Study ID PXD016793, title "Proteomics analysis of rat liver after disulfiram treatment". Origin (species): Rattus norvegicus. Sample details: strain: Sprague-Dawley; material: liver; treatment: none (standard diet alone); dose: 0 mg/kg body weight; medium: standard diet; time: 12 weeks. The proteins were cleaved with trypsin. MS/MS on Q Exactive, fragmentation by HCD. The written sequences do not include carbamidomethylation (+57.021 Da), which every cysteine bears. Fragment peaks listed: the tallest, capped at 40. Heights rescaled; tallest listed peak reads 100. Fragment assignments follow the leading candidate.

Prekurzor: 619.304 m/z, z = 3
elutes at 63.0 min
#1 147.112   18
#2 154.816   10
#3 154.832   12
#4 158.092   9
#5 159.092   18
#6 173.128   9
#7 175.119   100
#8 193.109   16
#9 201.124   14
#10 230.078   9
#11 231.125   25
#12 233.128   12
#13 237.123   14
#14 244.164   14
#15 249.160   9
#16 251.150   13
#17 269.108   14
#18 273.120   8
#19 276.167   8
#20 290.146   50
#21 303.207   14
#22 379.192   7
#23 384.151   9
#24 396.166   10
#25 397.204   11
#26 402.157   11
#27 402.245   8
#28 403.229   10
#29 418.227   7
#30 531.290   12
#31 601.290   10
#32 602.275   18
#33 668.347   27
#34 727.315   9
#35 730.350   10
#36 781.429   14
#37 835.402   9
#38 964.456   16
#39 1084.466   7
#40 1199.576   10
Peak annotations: y1+ at 175.119, y3+ at 402.245, y4+ at 531.290, y5+ at 668.347, y6+ at 781.429, y10+ at 1199.576, y12++ at 730.350, b3+ at 397.204, y1-NH3+ at 158.092, b3-H2O+ at 379.192
Peptide candidates:
  KHMPYTDAMIHEVQR, probability 0.98
Mods: none | Theoretical neutral mass: 1854.8869 Da | Cleavages seen: 7 of 14 | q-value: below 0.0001 | Stretches of unproven order: K1-M3, P4-Y5, T6-M9, V13-Q14